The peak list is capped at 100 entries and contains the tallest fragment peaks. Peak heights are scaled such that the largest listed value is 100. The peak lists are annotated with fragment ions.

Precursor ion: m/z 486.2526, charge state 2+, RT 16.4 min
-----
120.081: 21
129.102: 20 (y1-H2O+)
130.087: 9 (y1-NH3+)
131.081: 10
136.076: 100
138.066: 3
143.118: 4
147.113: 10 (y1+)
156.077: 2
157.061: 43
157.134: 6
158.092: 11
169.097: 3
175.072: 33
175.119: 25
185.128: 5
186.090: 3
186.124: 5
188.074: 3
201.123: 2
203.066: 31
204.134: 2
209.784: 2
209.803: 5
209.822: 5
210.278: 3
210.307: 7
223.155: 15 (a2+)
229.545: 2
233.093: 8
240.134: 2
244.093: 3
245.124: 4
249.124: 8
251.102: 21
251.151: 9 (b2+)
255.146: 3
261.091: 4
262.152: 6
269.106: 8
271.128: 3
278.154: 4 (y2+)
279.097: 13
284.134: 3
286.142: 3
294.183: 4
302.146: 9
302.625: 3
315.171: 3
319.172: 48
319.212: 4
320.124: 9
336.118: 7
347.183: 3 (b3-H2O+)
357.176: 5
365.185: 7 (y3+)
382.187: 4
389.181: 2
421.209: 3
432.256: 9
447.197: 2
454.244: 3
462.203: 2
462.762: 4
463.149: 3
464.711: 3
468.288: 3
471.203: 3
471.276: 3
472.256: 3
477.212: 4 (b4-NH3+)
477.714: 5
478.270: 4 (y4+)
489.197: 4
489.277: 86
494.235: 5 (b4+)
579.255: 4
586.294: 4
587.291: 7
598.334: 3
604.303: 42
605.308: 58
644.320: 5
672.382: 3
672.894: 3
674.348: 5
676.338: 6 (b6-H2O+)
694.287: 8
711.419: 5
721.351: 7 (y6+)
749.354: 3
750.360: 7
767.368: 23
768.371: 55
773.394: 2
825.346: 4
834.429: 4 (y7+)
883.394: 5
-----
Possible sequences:
#1 HINELSMK (confidence 90%)
Mods: none
Precursor error: +0.0 ppm
Backbone bonds with an ion: 6 of 7
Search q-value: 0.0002
Species: Homo sapiens
Observed mass: 970.491 Da
Another precursor seems to contribute: SDYDGIGSR (2+, m/z 485.22): y1+ 175.119, b2+ 203.066, y2+ 262.152, y3+ 319.172, y4+ 432.256, y5+ 489.277, y6+ 604.303, y7+ 767.368

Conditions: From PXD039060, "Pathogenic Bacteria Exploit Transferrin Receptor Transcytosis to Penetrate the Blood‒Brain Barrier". This sample is of Homo sapiens origin. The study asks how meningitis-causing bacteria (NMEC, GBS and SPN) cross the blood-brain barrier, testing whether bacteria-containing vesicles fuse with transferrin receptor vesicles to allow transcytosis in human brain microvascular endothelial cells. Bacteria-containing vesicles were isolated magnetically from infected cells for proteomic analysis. Sample conditions: strain: HBMEC (human brain microvascular endothelial cells). The protease here was trypsin. Setup: Q Exactive HF, HCD.